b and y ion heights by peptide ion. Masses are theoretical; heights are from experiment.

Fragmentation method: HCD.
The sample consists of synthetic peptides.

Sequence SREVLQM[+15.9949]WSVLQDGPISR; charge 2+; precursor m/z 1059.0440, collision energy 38
(175.119,9%) "y1" | (244.140,3%) "b2" | (262.151,4%) "y2" | (373.183,3%) "b3"
(472.288,2%) "y4" | (529.309,100%) "y5" | (585.336,3%) "b5" | (644.336,4%) "y6"
(713.394,6%) "b6" | (772.395,3%) "y7" | (885.479,4%) "y8" | (984.547,8%) "y9"
(1071.579,6%) "y10" | (1257.659,5%) "y11" | (1404.694,1%) "y12" | (1588.779,1%) "b13"

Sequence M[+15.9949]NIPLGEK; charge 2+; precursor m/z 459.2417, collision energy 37
(147.113,20%) "y1" | (262.086,38%) "b2" | (272.160,5%) "y5++" | (276.155,7%) "y2"
(333.177,49%) "y3" | (375.170,13%) "b3" | (446.261,25%) "y4" | (543.314,100%) "y5"
(656.398,10%) "y6" | (770.441,3%) "y7"

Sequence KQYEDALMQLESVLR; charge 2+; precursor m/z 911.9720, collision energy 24
(175.119,25%) "y1" | (257.161,23%) "b2" | (288.203,16%) "y2" | (420.224,8%) "b3"
(474.303,38%) "y4" | (549.267,21%) "b4" | (603.346,34%) "y5" | (664.294,50%) "b5"
(716.430,36%) "y6" | (735.331,29%) "b6" | (844.489,56%) "y7" | (847.925,63%) "y14++"
(848.415,100%) "b7" | (975.529,96%) "y8" | (979.455,35%) "b8" | (1088.613,50%) "y9"
(1107.514,18%) "b9" | (1159.650,66%) "y10" | (1220.598,7%) "b10" | (1274.677,47%) "y11"
(1349.641,20%) "b11" | (1403.720,26%) "y12" | (1566.783,62%) "y13" | (1694.842,5%) "y14"

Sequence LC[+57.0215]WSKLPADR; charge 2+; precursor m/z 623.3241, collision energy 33
(175.119,49%) "y1" | (274.122,90%) "b2" | (290.146,3%) "y2" | (350.211,4%) "y6++"
(361.183,3%) "y3" | (393.727,3%) "y7++" | (443.236,1%) "b7++" | (458.236,100%) "y4"
(460.201,8%) "b3" | (478.755,3%) "b8++" | (486.767,36%) "y8++" | (547.233,6%) "b4"
(566.782,55%) "y9++" | (571.320,59%) "y5" | (675.328,7%) "b5" | (699.415,35%) "y6"
(786.447,82%) "y7" | (788.412,17%) "b6" | (956.502,3%) "b8" | (972.526,78%) "y8"
(1071.529,4%) "b9" | (1132.557,4%) "y9"

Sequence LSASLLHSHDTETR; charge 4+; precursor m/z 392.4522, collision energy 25
(175.119,2%) "y1" | (201.123,11%) "b2" | (253.632,1%) "y4++" | (272.160,1%) "b3"
(276.167,15%) "y2" | (311.146,1%) "y5++" | (316.175,1%) "b9+++" | (328.149,2%) "y8+++"
(354.517,1%) "b10+++" | (359.193,2%) "b4" | (365.844,3%) "y9+++" | (379.675,2%) "y6++"
(388.200,1%) "b11+++" | (403.539,6%) "y10+++" | (405.209,5%) "y3" | (423.191,9%) "y7++"
(431.214,2%) "b12+++" | (432.549,20%) "y11+++" | (456.229,21%) "y12+++" | (472.277,1%) "b5"
(473.759,1%) "b9++" | (485.239,22%) "y13+++" | (491.720,40%) "y8++" | (506.257,11%) "y4"
(531.272,1%) "b10++" | (548.263,35%) "y9++" | (604.805,23%) "y10++" | (621.284,10%) "y5"
(648.321,100%) "y11++" | (683.839,9%) "y12++" | (758.343,7%) "y6" | (845.375,13%) "y7"
(982.434,3%) "y8" | (1095.518,1%) "y9"

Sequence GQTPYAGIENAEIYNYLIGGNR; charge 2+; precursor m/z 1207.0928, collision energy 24
(175.119,4%) "y1" | (186.087,1%) "b2" | (287.135,4%) "b3" | (346.183,5%) "y3"
(403.205,34%) "y4" | (516.289,12%) "y5" | (618.288,7%) "b6" | (629.373,10%) "y6"
(788.394,10%) "b8" | (792.436,9%) "y7" | (906.479,11%) "y8" | (917.436,2%) "b9"
(933.971,2%) "y17++" | (1031.479,4%) "b10" | (1064.029,100%) "y19++" | (1069.542,24%) "y9"
(1102.516,5%) "b11" | (1114.553,29%) "y20++" | (1178.582,10%) "y21++" | (1182.627,10%) "y10"
(1231.559,4%) "b12" | (1311.669,11%) "y11" | (1344.643,8%) "b13" | (1382.706,7%) "y12"
(1496.749,12%) "y13" | (1625.792,18%) "y14" | (1738.876,2%) "y15" | (1795.897,14%) "y16"
(1897.897,2%) "b17"

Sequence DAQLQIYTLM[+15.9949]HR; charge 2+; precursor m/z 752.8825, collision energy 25
(175.119,11%) "y1" | (187.071,14%) "b2" | (312.178,17%) "y2" | (315.130,86%) "b3"
(428.214,52%) "b4" | (459.213,20%) "y3" | (475.250,2%) "y7++" | (539.279,13%) "y8++"
(556.273,33%) "b5" | (572.297,17%) "y4" | (595.821,31%) "y9++" | (659.850,23%) "y10++"
(669.357,31%) "b6" | (673.345,39%) "y5" | (695.369,17%) "y11++" | (832.420,7%) "b7"
(836.408,100%) "y6" | (933.468,4%) "b8" | (949.492,65%) "y7" | (1046.552,1%) "b9"
(1077.551,55%) "y8" | (1190.635,22%) "y9" | (1193.587,1%) "b10"

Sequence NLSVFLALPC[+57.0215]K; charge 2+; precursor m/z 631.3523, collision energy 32
(147.113,7%) "y1" | (228.134,20%) "b2" | (307.143,6%) "y2" | (315.166,13%) "b3"
(351.204,23%) "y6++" | (404.196,100%) "y3" | (517.280,17%) "y4" | (588.317,17%) "y5"
(701.401,13%) "y6" | (745.424,2%) "b7" | (848.470,32%) "y7" | (858.508,27%) "b8"
(947.538,11%) "y8" | (1034.570,21%) "y9"